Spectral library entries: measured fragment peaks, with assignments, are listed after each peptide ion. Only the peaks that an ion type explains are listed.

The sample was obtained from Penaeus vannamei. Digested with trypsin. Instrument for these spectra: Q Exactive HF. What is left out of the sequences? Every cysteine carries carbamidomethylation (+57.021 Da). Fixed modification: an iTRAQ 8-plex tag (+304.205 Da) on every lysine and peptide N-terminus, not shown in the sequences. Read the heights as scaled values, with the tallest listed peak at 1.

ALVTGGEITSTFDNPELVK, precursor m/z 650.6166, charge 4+
102.055 : 0.14 imm(E)
171.076 : 0.08 internal TS-H2O
185.165 : 0.04 internal LV-CO
187.071 : 0.08 internal GE
189.087 : 0.04 internal TS
197.128 : 0.10 internal IT-H2O
199.108 : 0.08 internal PE-CO
201.123 : 0.04 internal VT
212.103 : 0.04 internal NP
213.160 : 0.04 internal LV
215.139 : 0.09 internal IT
216.097 : 0.10 internal TGG
221.128 : 0.05 internal TF-CO
227.103 : 0.20 internal PE
243.133 : 0.12 internal EI
244.092 : 0.09 internal GGE
249.124 : 0.04 internal TF
263.103 : 0.04 internal FD
275.696 : 0.04 y2 2+
340.186 : 0.08 internal PEL
345.140 : 0.11 internal TGGE
364.148 : 0.04 internal TFD
376.248 : 0.29 b1
377.144 : 0.04 internal FDN
445.285 : 0.10 y5 2+
451.316 : 1.00 y1
461.339 : 0.04 a2
489.331 : 0.44 b2
550.385 : 0.51 y2
588.400 : 0.38 b3
663.469 : 0.26 y3
671.429 : 0.04 b4-H2O
689.453 : 0.13 b4
746.475 : 0.06 b5
792.516 : 0.06 y4
803.491 : 0.14 b6
889.568 : 0.24 y5
904.533 : 0.04 a7
932.534 : 0.54 b7
1045.624 : 0.07 b8
1146.664 : 0.04 b9
Posterior probability: 99%

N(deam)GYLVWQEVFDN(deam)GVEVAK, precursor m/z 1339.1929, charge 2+
136.076 : 0.07 imm(Y)
157.097 : 0.09 internal GV
159.091 : 0.04 imm(W)
201.123 : 0.02 internal EV-CO
229.118 : 0.03 internal EV
263.102 : 0.02 internal FD
300.155 : 0.03 internal EVA
315.143 : 0.03 internal WQ
334.174 : 0.02 internal GYL
357.176 : 0.03 internal QEV
420.234 : 1.00 b1
444.188 : 0.04 internal WQE
451.312 : 0.38 y1
477.256 : 0.09 b2
522.350 : 0.24 y2
612.327 : 0.06 a3
621.420 : 0.12 y3
622.310 : 0.02 b3-H2O
640.318 : 0.20 b3
725.408 : 0.06 a4
735.386 : 0.03 b4-H2O
750.458 : 0.09 y4
753.404 : 0.29 b4
824.475 : 0.04 a5
834.460 : 0.04 b5-H2O
849.530 : 0.02 y5
852.472 : 0.41 b5
906.550 : 0.43 y6
1010.556 : 0.02 a6
1021.580 : 0.22 y7
1038.553 : 0.10 b6
1136.594 : 0.05 y8
1166.605 : 0.07 b7
1283.672 : 0.07 y9
1295.660 : 0.09 b8
1330.688 : 0.03 p-NH3 2+
1382.730 : 0.04 y10
1394.729 : 0.07 b9
1541.790 : 0.02 b10
1639.840 : 0.02 y12
1656.821 : 0.06 b11
1771.843 : 0.04 b12
1825.906 : 0.03 y13
1826.909 : 0.04 y13 M+1
Posterior probability: 99%